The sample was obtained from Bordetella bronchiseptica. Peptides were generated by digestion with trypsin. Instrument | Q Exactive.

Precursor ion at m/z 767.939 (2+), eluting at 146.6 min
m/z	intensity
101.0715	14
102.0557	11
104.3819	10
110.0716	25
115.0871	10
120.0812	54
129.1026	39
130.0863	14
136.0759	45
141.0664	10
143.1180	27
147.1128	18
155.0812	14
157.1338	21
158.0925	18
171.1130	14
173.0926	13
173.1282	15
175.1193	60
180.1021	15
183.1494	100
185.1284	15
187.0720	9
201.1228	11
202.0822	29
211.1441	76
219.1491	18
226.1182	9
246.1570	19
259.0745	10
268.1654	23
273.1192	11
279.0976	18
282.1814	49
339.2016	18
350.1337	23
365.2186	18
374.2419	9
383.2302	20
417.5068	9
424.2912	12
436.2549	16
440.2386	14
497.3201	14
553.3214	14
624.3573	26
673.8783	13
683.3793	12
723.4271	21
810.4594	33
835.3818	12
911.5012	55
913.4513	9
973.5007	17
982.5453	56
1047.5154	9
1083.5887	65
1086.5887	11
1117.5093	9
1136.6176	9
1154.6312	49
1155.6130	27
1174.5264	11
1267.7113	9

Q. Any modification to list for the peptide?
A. No.

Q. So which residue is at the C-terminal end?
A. Arginine (R).

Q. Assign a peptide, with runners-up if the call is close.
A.
1. GIPLATATSVALAGHR: 0.99

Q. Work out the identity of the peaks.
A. 175.1193 (y1+), 440.2386 (y4+), 553.3214 (y5+), 624.3573 (y6+), 723.4271 (y7+), 810.4594 (y8+), 911.5012 (y9+), 1083.5887 (y11+), 1154.6312 (y12+), 1267.7113 (y13+), 171.1130 (b2+), 268.1654 (b3+), 158.0925 (y1-NH3+), 1136.6176 (y12-H2O+), 673.8783 (y14-H2O++), 143.1180 (a2+), 282.1814 (int PLA), 383.2302 (int PLAT), 110.0716 (imm(H))

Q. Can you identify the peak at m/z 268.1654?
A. The signal at m/z 268.1654 corresponds to b3+, namely the first 3 residues (GIP), charge 1+.

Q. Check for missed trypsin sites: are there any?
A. No site was missed.